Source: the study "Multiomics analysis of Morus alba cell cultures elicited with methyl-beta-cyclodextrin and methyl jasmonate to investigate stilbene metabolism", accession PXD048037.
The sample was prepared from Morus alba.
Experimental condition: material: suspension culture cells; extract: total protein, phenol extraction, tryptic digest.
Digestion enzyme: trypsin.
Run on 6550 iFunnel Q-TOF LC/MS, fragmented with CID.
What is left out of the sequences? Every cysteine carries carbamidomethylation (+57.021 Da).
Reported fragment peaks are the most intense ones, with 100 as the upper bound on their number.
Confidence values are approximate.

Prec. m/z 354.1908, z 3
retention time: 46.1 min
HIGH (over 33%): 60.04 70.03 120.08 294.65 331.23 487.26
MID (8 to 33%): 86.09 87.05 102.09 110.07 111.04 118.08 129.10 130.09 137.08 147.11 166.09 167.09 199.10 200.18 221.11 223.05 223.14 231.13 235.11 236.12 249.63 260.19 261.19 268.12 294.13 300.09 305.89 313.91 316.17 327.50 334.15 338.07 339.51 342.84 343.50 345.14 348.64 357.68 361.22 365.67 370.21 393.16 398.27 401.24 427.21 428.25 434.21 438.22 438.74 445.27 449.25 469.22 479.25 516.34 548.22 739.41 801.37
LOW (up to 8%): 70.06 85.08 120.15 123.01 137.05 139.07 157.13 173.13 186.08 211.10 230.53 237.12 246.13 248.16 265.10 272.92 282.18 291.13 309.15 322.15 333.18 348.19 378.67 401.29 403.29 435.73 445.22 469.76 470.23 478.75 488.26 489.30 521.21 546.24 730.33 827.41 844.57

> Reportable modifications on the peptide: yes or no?
Modifications to report: none.

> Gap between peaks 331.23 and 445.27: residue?
The gap equals 114.04 and corresponds to asparagine (N), which has a residue mass of 114.04.

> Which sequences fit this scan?
  SPHFFNAIK | 0.99

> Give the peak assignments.
mz,ion
60.04,a1
70.06,immonium P
86.09,immonium L/I
87.05,immonium N
120.08,immonium F
130.09,y1-NH3
147.11,y1
223.14,y4++
235.11,b4++
260.19,y2
322.15,b3
331.23,y3
348.19,parent-H2O+++
365.67,b6++
370.21,y6++
428.25,y4-NH3
438.74,y7++
445.27,y4
469.22,b4
478.75,y8-NH3++
487.26,y8++
730.33,b6
739.41,y6
801.37,b7